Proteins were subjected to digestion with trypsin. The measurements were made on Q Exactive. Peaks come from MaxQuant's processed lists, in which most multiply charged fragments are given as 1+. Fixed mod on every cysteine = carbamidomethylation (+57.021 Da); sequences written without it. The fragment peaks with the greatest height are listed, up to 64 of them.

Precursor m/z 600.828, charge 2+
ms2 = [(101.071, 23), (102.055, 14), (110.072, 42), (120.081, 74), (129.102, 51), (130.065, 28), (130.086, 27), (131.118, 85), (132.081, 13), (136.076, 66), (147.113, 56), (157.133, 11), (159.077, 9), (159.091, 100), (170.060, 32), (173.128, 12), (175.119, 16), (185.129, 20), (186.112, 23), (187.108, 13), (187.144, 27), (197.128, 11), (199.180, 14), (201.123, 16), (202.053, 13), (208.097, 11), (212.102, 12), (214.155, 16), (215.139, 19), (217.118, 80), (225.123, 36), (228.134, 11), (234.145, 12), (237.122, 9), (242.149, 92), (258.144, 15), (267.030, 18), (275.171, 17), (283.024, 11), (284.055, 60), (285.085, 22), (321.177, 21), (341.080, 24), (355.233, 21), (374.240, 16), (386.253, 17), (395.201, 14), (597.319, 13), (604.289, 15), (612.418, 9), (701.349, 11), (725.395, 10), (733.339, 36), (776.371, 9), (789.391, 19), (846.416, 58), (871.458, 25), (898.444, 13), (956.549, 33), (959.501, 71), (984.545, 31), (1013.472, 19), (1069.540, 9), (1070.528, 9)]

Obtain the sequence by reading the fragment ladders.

For the precursor at m/z 600.828 in charge state 2+, the neutral mass is 1199.641 Da.

y ions: C-terminus first, starting mass water plus a proton (19.018):
y1 147.113: +128.095 = K
y2 275.171: +128.058 = Q
y3 374.240: +99.069 = V
y5 604.289: +230.049 = a gap consistent with D + D
y6 733.339: +129.050 = E
y7 846.416: +113.077 = L/I
y8 959.501: +113.085 = L/I
Mass difference, last y ion to MH+: 241.15 = a gap consistent with L/I + Q

Reading from the N-terminal end, the b series starts at a proton (1.007):
b2 242.149: +241.142 = a gap consistent with L/I + Q
b3 355.233: +113.084 = L/I

Result: {241.142}LLE{230.049}VQK, incomplete where a mass is shown. Mass does not tell L from I, so L stands for either.

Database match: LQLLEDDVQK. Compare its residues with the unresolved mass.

241.142 Da is LQ, whose residues add up to 241.143.
230.049 Da is DD, whose residues add up to 230.054.
Its calculated mass is 1199.640 Da, and the precursor gives 1199.641.

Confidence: very strong
Peaks accounted for: [(101.071, "imm. Q"), (102.055, "imm. E"), (129.102, "y1-H2O"), (130.086, "y1-NH3"), (147.113, "y1"), (214.155, "a2"), (225.123, "b2-NH3"), (242.149, "b2"), (258.144, "y2-NH3"), (275.171, "y2"), (355.233, "b3"), (374.240, "y3"), (604.289, "y5"), (733.339, "y6"), (846.416, "y7"), (959.501, "y8"), (1069.540, "y9-H2O"), (1070.528, "y9-NH3")]